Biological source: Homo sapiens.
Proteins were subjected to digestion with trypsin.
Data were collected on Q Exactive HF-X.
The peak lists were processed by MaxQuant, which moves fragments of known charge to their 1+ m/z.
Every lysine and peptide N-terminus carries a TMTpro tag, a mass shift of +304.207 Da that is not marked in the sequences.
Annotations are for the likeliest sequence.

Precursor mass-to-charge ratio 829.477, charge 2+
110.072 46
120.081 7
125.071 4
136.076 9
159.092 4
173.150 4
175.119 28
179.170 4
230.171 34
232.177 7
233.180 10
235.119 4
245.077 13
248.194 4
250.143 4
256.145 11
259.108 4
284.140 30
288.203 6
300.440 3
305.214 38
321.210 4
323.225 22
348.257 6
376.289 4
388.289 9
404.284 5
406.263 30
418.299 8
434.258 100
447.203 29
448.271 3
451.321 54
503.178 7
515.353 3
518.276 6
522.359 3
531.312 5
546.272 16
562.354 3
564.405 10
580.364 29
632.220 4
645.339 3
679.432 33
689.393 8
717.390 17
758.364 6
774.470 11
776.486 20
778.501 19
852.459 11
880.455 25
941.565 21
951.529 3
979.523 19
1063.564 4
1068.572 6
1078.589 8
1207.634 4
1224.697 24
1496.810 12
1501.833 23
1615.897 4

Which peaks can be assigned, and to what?
- y1+, 451.321
- y2+, 580.364
- y3+, 679.432
- y4+, 778.501
- y5+, 941.565
- y7+, 1224.697
- b1+, 434.258
- b2+, 531.312
- b3+, 717.390
- b4+, 880.455
- b5+, 979.523
- b6+, 1078.589
- b7+, 1207.634
- y2-H2O+, 562.354
- a1+, 406.263
- a3+, 689.393
- a4+, 852.459
- a5+, 951.529
- int. PW-CO, 256.145
- int. PW, 284.140
- int. PWY, 447.203
- int. PWYV, 546.272
- int. PWYVV, 645.339
- immonium Y, 136.076
- immonium W, 159.092
- intact tag, 305.214

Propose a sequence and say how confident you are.
EPWYVVEK
Confidence in the match: 99%

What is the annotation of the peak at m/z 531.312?
m/z: 531.312 | Ion: b2+ | Description: the first 2 residues (EP), charge 1+

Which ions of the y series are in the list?
y1, y2, y3, y4, y5 and y7.